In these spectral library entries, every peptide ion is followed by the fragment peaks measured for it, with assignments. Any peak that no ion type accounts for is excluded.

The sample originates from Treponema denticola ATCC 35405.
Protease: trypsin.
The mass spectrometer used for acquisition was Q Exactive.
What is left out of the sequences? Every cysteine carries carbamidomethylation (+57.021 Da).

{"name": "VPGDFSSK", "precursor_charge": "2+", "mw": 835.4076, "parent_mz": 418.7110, "mzs": [120.081,127.087,129.102,130.086,147.113,155.082,169.133,197.129,207.113,216.134,217.098,234.145,235.108,270.108,303.167,320.123,321.176,341.182,360.171,369.177,407.157,450.236,468.246,504.211,583.270,622.285,640.294,737.347], "intensities": [1000,74,768,361,471,168,98,53,53,77,25,312,76,459,24,59,276,27,26,641,27,29,325,33,127,56,793,243], "assignment": ["Imm-F","int PG-CO","y1-H2O","y1-NH3","y1","int PG","a2","b2","int FS-CO","y2-H2O","int FS-H2O","y2","int FS","int PGD","y3-H2O","int GDF","y3","a4","y7-H2O²⁺","b4","int GDFS","y4-H2O","y4","int PGDFS","y5","y6-H2O","y6","y7"]}
Certainty: 99%

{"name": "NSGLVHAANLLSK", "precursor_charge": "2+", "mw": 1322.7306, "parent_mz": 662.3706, "mzs": [129.102,130.086,147.113,171.113,173.128,174.087,184.072,185.056,201.123,202.082,209.104,216.134,228.134,234.145,237.135,241.094,242.077,257.124,258.145,259.104,299.172,344.194,347.228,355.161,370.208,372.187,394.182,427.248,574.353,580.317,608.315,645.392,679.353,716.430,750.389,836.454,847.407,853.490,864.431,952.554,960.487,977.517], "intensities": [1000,308,404,81,57,126,103,60,56,643,106,131,67,524,98,86,85,78,75,649,59,144,124,61,87,224,111,230,55,56,130,159,92,217,131,65,80,308,290,136,57,201], "assignment": ["y1-H2O","y1-NH3","y1","int GL","int LS-CO","a2","b2-H2O","b2-NH3","int LS","b2","int HA","y2-H2O","int NL","y2","int VH","b3-H2O","b3-NH3","int AAN","int SGL","b3","int ANL","a4","y3","b4-NH3","int AANL","b4","int HAAN","y8²⁺","y5","b12-H2O²⁺","b6","y6","b7","y7","b8","y8-NH3","b9-NH3","y8","b9","y9","b10-NH3","b10"]}
Certainty: 99%

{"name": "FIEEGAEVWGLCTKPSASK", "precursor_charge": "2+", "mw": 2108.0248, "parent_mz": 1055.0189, "mzs": [120.081,129.102,130.086,147.113,159.092,185.092,201.088,230.150,231.096,233.165,234.145,241.082,243.133,258.108,259.091,261.159,262.086,298.103,305.183,316.113,331.143,343.163,357.179,387.151,390.201,392.214,432.192,471.258,489.267,517.220,617.362,647.303,718.410,776.350,878.443,991.526,1048.547,1234.625,1333.693,1462.740,1590.792,1848.894], "intensities": [649,348,81,131,80,124,96,159,350,1000,181,93,148,198,189,576,133,156,92,153,118,89,115,214,194,89,102,154,988,109,235,95,154,109,278,140,631,756,223,172,179,90], "assignment": ["Imm-F","y1-H2O","y1-NH3","y1","Imm-W","int PS","int AE","int TK","int EE-CO","a2","y2","int EE-H2O","int IE","int EGA","int EE","b2","int CT","int EEG-H2O","y3","int EEG","int GLC","int PSAS","int GAEV","int EEGA","b3","y4","int GLCT","y5-H2O","y5","int WGLC","y6","b6","y7","b7","y8","y9","y10","y11","y12","y13","y15","y17"]}
Certainty: 99%

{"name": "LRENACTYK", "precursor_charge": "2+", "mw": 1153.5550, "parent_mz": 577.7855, "mzs": [129.102,130.086,133.043,136.076,147.113,253.166,270.192,284.148,292.165,292.661,310.176,371.240,382.207,399.236,411.224,485.281,496.251,512.730,513.282,556.322,567.293,571.259,584.316,642.290,716.351,744.345,817.399,827.382,845.393,980.460,1008.455,1024.452], "intensities": [576,510,175,1000,561,180,67,46,51,98,208,18,26,26,79,16,21,17,174,221,55,19,341,18,146,240,499,195,287,401,74,16], "assignment": ["y1-H2O","y1-NH3","Imm-C(cam)","Imm-Y","y1","b2-NH3","b2","b5-NH3²⁺","y2-H2O","b5²⁺","y2","a3","b3-NH3","b3","y3","a4","b4-NH3","y8-NH3²⁺","b4","a5","b5-NH3","y4","b5","y5","a6","b6","a7","b7-H2O","b7","a8","b8","y8-NH3"]}
Certainty: 99%

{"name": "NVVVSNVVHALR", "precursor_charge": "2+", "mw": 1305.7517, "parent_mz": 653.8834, "mzs": [175.119,186.124,214.119,301.153,313.187,359.240,400.219,479.274,496.299,595.371,694.435,808.480,895.511,977.556,994.579,1093.646], "intensities": [184,1000,712,69,317,84,78,70,166,140,87,105,477,69,435,330], "assignment": ["y1","a2","b2","int VSN","b3","y3","int VVSN","y4-NH3","y4","y5","y6","y7","y8","y9-NH3","y9","y10"]}
Certainty: 99%